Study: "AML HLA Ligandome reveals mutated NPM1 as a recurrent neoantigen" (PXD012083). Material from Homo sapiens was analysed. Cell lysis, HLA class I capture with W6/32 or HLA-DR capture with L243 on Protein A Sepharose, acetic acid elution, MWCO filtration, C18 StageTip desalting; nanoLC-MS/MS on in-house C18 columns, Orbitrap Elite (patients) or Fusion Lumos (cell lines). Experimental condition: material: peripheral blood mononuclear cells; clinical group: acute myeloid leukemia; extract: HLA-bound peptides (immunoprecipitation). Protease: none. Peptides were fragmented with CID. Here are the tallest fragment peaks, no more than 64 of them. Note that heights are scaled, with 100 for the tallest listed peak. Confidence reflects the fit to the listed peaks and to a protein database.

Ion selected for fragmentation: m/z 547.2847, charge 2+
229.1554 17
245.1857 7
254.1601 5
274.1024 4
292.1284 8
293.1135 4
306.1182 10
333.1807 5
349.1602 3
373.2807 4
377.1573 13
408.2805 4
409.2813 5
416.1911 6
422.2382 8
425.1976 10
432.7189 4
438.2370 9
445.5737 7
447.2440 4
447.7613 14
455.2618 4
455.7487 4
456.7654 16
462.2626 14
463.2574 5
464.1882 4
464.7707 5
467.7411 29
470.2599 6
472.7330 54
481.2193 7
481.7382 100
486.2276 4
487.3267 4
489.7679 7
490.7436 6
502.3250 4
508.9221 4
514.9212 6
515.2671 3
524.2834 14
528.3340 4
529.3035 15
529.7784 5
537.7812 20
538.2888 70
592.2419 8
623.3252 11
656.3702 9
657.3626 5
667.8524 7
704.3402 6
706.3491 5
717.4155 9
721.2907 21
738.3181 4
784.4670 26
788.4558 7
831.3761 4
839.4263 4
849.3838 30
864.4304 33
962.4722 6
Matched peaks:
y2 +LI 245.1857
y3 +K 373.2807
y4 +E 502.3250
y6 +SQ 717.4155
y7 +A 788.4558
y8(2+) +H 463.2574
b3 +[-17.0265]-QGH 306.1182
b4 +A 377.1573
b5 +S 464.1882
b6 +Q 592.2419
b7 +E 721.2907
b8 +K 849.3838
b8(2+) 425.1976
b9 +L 962.4722
b9(2+) 481.7382
b8-H2O 831.3761
b8-H2O(2+) 416.1911
b9-H2O(2+) 472.7330
a4 349.1602
Possible sequences:
- [-17.0265]-QGHASQEKLI 0.99
PTMs: cyclisation to pyroglutamate on the N-terminus; Calculated monoisotopic mass: 1092.5564 Da; Intensity explained: 41%; Bonds covered: 8 of 9; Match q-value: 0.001; From protein: Talin-1 (TLN1, Q9Y490); Position in protein: 2416-2425; Protein's organism: Homo sapiens